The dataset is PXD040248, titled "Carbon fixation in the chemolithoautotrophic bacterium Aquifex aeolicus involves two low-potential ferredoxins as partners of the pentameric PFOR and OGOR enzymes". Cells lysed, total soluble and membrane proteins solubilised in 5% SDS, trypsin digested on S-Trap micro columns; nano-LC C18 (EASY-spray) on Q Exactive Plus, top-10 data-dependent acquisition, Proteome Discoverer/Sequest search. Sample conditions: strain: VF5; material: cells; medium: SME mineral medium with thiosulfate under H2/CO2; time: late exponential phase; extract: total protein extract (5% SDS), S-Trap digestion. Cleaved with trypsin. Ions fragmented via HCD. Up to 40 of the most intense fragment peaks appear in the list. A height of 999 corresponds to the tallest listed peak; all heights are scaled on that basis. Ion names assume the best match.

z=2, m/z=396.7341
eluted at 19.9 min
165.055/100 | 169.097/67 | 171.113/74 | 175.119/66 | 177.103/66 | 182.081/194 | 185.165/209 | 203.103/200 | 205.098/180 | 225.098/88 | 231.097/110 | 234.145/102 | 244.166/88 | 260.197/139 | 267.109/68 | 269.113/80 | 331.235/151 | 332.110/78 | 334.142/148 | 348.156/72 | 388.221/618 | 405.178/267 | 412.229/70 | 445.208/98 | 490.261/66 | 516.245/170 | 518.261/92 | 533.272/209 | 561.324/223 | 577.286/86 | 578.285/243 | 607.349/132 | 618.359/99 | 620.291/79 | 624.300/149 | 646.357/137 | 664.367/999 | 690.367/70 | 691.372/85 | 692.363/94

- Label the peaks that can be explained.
  y(2) +LK 260.197
y(3) +A 331.235
y(5) +FE 607.349
y(6) +G 664.367
b(5) 533.272
b(6) +L 646.357
b(2)-17 169.097
b(4)-17 445.208
b(5)-17 516.245
a(6) 618.359
precursor-17(2+) 388.221
int GF-28 177.103
int GF 205.098
int GFE 334.142
int FEA 348.156
int GFEA 405.178

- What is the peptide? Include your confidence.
  KGFEALK
Posterior probability: 0.99

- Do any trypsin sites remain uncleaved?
  Uncut after K1; total 1.

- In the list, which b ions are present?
  b5 and b6.

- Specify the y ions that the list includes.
  y2, y3, y5 and y6.